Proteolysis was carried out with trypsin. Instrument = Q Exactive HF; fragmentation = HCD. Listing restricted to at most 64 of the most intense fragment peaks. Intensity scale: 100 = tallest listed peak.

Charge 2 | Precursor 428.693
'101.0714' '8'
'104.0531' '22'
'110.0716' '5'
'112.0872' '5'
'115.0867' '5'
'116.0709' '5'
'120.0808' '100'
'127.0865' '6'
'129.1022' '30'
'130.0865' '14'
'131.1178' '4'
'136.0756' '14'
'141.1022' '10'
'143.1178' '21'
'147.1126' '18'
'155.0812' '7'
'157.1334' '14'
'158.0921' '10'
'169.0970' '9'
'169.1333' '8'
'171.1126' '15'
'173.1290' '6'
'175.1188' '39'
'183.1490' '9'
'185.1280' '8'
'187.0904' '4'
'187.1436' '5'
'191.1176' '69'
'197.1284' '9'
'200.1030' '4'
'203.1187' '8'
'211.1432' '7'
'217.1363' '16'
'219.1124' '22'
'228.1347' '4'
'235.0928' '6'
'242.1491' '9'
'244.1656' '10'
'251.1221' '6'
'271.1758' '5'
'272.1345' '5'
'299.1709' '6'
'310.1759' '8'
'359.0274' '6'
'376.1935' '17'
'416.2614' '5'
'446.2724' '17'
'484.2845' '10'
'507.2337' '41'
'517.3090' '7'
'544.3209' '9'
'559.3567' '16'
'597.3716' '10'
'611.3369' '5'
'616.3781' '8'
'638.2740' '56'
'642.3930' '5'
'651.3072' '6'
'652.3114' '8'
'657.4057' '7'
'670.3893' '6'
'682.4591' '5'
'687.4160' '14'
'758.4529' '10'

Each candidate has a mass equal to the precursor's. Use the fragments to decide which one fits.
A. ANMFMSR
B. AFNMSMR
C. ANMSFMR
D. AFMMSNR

The answer is D.

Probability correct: 0.95
Assigned peaks: 175.1188 -> y(1), 376.1935 -> y(3), 507.2337 -> y(4), 638.2740 -> y(5), 219.1124 -> b(2), 158.0921 -> y(1)-NH3, 272.1345 -> y(2)-NH3, 191.1176 -> a(2), 104.0531 -> Imm-M, 112.0872 -> Imm-R-NH3, 120.0808 -> Imm-F